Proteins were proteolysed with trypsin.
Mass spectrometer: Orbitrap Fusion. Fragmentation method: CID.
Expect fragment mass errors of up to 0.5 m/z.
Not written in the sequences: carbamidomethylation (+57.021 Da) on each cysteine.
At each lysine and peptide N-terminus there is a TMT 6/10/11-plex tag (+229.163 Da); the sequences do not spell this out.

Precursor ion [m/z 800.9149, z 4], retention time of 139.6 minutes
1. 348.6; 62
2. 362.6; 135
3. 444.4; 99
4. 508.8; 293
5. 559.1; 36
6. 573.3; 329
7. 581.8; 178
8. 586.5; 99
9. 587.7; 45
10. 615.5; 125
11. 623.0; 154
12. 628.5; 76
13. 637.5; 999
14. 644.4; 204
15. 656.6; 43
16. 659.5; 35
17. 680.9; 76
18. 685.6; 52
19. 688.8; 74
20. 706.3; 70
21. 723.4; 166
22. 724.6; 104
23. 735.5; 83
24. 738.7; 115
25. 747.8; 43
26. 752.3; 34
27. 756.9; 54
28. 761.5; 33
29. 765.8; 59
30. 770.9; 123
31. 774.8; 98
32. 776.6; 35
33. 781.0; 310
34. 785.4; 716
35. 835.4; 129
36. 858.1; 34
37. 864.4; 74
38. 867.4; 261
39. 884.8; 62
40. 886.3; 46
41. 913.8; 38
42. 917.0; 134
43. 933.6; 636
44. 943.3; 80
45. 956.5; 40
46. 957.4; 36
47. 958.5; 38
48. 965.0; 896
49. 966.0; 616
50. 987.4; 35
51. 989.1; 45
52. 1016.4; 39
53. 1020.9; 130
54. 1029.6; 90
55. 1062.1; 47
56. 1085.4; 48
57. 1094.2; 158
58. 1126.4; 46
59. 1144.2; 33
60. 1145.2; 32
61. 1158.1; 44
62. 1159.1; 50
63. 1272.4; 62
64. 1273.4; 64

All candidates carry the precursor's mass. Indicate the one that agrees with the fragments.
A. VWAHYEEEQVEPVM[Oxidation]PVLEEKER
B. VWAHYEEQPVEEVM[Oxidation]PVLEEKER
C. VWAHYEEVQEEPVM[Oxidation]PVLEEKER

(B)
Matching b and y ions: 14 for A, 16 for B and 12 for C.

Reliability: near certain
Fragment assignments: 362.6 b_4++ | 586.5 b_3 | 644.4 y_3-NH3 | 723.4 b_4 | 867.4 y_12++ | 886.3 b_5 | 965.0 y_14++ | 1158.1 y_17++